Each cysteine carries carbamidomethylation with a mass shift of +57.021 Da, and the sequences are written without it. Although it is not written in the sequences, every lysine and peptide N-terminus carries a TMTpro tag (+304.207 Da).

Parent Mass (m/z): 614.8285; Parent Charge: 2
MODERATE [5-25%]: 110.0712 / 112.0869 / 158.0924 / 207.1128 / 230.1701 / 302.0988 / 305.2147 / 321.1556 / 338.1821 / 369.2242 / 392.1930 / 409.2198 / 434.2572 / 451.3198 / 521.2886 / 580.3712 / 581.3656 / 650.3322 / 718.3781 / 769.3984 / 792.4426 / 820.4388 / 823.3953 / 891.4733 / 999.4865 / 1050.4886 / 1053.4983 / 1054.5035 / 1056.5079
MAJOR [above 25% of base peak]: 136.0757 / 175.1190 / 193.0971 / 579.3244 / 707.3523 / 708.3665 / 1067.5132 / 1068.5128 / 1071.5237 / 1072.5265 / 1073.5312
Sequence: TDEGIAYR - 99%
Mass error: +0.4 ppm; Explained intensity: 45%; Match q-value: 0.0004; Source protein: Peroxiredoxin-2 (PRDX2, P32119); Location: 120-127; Precursor neutral mass: 1227.642 Da; Order taken from the database: none
Interpreted peaks: [(175.1190, "y(1)"), (338.1821, "y(2)"), (409.2198, "y(3)"), (579.3244, "y(5)"), (708.3665, "y(6)"), (823.3953, "y(7)"), (521.2886, "b(2)"), (650.3322, "b(3)"), (707.3523, "b(4)"), (820.4388, "b(5)"), (891.4733, "b(6)"), (158.0924, "y(1)-NH3"), (321.1556, "y(2)-NH3"), (392.1930, "y(3)-NH3"), (792.4426, "a(5)"), (302.0988, "int. DEG"), (112.0869, "R-NH3 immonium"), (136.0757, "Y immonium"), (305.2147, "intact tag")]

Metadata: Sampled organism(s): Homo sapiens. CSK lysis, reduction/alkylation, LysC/trypsin digestion, TMTpro 16plex labelling, pooling, high pH reversed-phase fractionation, Fe-NTA phosphopeptide enrichment; nanoLC on Aurora C18, 100 min gradient, Orbitrap Exploris 480 turboTMTpro, HCD. Recorded for this sample: strain: HEC-50B; material: cells; time: 12 days culture; extract: phosphopeptides (Fe-NTA enrichment); mixed conditions: wild type and MAPK14 knockout, 2D monolayer and 3D spheroid; fraction: 2. Proteins were cut into peptides with trypsin. Acquisition: HCD on Orbitrap Exploris 480.